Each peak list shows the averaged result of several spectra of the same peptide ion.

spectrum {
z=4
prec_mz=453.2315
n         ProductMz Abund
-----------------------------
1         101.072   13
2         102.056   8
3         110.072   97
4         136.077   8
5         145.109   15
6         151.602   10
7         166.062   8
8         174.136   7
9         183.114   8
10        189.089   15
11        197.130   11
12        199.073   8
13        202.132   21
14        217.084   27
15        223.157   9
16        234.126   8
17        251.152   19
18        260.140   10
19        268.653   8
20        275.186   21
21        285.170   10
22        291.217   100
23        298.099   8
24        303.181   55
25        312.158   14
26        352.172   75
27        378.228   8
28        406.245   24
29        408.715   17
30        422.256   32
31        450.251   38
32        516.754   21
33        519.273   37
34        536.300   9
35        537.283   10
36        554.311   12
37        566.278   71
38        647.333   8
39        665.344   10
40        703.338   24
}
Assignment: (itraq4)-GTFSQLSELHC(cam)DK(itraq4), probability 0.99
Modifications: an iTRAQ 4-plex tag on the N-terminus, carbamidomethylation on C11 and an iTRAQ 4-plex tag on K13; Molecular formula: C72[13C]6H124N20[15N]2O25S; Calculated monoisotopic mass: 1808.8971 Da; Cleavages seen: 11 of 12; Order taken from the database: S7-E8
Peak identities:
y1 291.217
y2 406.245
y3 566.278
y4 703.338
y4^2 352.172
y5^2 408.715
y7^2 516.754
b1 202.132
b2 303.181
b3 450.251
b4 537.283
b5 665.344
b2-H2O 285.170
b4-H2O 519.273
b5-H2O 647.333
a1 174.136
a2 275.186
a3 422.256
int SE-CO 189.089
int SE-H2O 199.073
int SE 217.084
int LH-CO 223.157
int LH 251.152
int HC(cam) 298.099
immonium Q 101.072
immonium E 102.056
immonium H 110.072
whole tag 145.109

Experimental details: This one is from Plasmodium falciparum. Ion dissociation was performed by HCD.